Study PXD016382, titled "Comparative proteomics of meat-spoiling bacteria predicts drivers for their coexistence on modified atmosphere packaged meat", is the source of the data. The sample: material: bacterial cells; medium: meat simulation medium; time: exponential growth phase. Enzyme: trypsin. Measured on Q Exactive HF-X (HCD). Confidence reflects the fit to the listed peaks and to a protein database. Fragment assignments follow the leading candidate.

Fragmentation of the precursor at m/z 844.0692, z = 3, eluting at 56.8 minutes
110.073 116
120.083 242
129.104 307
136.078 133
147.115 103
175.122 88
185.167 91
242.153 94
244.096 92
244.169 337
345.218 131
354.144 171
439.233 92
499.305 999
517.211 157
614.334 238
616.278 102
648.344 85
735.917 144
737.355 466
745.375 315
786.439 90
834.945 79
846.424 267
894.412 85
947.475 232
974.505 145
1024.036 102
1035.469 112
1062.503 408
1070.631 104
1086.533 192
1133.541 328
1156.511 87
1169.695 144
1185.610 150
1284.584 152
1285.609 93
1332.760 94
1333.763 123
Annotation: 175.12 (y1 +R), 499.31 (y4 +PIN), 614.33 (y5 +D), 745.38 (y6 +M), 846.42 (y7 +T), 947.48 (y8 +T), 1062.50 (y9 +D), 1133.54 (y10 +A), 648.34 (b6), 894.41 (b8 +MD), 1156.51 (b10 +FD), 1284.58 (b11 +Q), 242.15 (internal QL), 244.10 (internal DQ), 120.08 (imm(F)), 136.08 (imm(Y))
Ranked matches: {"YKGLGEMDFDQLADTTMDPINR": 0.99}
Modified residues: none; Formula: C108H168N28O38S2; Error: +13.5 ppm; Matched intensity: 51%; Bonds covered: 12 of 21; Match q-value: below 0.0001; Precursor neutral mass: 2529.186 Da